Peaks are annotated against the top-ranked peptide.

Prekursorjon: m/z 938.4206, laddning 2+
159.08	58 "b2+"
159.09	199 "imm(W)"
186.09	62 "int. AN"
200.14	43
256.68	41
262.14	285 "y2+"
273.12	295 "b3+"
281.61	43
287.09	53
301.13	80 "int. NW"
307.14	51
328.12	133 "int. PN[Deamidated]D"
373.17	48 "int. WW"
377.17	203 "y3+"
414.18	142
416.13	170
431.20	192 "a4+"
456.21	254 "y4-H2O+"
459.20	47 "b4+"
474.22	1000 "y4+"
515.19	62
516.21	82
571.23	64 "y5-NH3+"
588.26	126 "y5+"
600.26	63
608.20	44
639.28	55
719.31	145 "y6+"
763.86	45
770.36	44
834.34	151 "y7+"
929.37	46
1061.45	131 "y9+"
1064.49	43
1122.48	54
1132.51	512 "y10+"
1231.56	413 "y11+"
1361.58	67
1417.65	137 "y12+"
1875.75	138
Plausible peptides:
* SANWWVANIDMNPN[Deamidated]DK [99%]
Calculated monoisotopic mass: 1874.8257 Da | Cleavages seen: 12 of 15 | Species: Trichoplusia ni

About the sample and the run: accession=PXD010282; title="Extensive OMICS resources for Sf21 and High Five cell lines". Species in the dataset: Spodoptera frugiperda and Trichoplusia ni. Conditions of this sample: strain: High Five; material: cells; extract: tryptic peptides, high pH reversed-phase prefractionated; method: MaxQuant Andromeda peak list, HCD FTMS. Digestion was done with trypsin. These are deconvoluted peaks, so an ion of higher charge, the precursor included, can appear at its 1+ m/z.